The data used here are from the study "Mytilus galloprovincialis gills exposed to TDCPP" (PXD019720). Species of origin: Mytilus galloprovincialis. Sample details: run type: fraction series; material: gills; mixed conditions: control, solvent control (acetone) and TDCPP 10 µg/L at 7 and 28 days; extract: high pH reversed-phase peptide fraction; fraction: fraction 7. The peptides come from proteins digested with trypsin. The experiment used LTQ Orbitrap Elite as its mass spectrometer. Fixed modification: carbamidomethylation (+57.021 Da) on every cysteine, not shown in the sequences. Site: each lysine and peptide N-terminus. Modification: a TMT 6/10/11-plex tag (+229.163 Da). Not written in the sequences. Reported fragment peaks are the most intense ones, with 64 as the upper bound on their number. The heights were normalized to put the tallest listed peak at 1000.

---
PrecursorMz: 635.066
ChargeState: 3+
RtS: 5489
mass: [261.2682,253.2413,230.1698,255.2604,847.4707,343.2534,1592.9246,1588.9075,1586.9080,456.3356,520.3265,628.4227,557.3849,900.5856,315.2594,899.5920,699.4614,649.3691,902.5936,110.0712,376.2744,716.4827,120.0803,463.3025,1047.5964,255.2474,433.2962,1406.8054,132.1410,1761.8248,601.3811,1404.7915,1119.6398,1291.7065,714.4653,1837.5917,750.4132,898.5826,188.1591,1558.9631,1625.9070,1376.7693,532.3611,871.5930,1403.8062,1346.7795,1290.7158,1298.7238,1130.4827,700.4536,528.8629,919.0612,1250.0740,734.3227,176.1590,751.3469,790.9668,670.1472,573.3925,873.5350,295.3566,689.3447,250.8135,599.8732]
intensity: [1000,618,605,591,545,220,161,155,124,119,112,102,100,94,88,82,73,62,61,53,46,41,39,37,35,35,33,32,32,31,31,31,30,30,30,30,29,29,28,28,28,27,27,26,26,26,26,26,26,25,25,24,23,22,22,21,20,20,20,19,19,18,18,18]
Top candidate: LITAAKPTEGSK, high
Monoisotopic mass: 1902.1758 Da; Intensity explained: 36%; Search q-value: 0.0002; Protein match: Lipocalin/cytosolic fatty-acid binding domain-containing protein (MGAL_10B083849, A0A8B6FCM4); Species: Mytilus galloprovincialis; Precursor neutral mass: 1902.176 Da
Peak labels: {"376.2744": "y1", "463.3025": "y2", "520.3265": "y3", "649.3691": "y4", "750.4132": "y5", "847.4707": "y6", "1346.7795": "y9", "343.2534": "b1", "456.3356": "b2", "557.3849": "b3", "628.4227": "b4", "699.4614": "b5", "528.8629": "b6^2+", "315.2594": "a1", "601.3811": "internal TAAK", "230.1698": "tag ion"}